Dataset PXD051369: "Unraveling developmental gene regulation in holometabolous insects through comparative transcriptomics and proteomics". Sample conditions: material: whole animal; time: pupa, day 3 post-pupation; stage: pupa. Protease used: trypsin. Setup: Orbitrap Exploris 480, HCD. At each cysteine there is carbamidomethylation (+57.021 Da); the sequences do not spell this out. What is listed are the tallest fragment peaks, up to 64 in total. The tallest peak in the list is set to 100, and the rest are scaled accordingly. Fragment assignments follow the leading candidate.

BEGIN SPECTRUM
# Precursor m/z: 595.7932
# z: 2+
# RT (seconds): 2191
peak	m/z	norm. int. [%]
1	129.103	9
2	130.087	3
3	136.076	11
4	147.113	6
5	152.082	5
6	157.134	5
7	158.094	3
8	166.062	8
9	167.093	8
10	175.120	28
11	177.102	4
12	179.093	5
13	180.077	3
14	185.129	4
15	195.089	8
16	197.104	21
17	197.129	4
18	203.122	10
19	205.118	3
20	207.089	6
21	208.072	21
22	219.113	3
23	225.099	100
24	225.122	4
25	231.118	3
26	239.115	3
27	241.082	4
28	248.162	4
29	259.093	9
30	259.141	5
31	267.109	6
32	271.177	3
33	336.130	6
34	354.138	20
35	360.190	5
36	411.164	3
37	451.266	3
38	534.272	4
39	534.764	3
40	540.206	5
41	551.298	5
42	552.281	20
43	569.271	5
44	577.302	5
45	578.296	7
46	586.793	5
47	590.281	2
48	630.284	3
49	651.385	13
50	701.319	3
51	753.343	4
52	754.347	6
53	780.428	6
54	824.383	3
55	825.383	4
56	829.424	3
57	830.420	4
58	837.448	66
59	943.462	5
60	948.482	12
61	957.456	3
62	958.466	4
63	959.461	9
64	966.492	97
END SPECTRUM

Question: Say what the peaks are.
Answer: {"175.120": "y1", "451.266": "y3", "651.385": "y5", "780.428": "y6", "837.448": "y7", "966.492": "y8", "552.281": "y9^2", "225.099": "b2", "354.138": "b3", "411.164": "b4", "540.206": "b5", "158.094": "y1-17", "271.177": "y2-17", "948.482": "y8-18", "207.089": "b2-18", "336.130": "b3-18", "197.104": "a2", "586.793": "precursor-18^2", "239.115": "int(HE-28)", "267.109": "int(HE)", "136.076": "Imm-Y"}

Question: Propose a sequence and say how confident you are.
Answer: SHEGEVTYIR [very strong]

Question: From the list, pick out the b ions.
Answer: b2, b3, b4 and b5.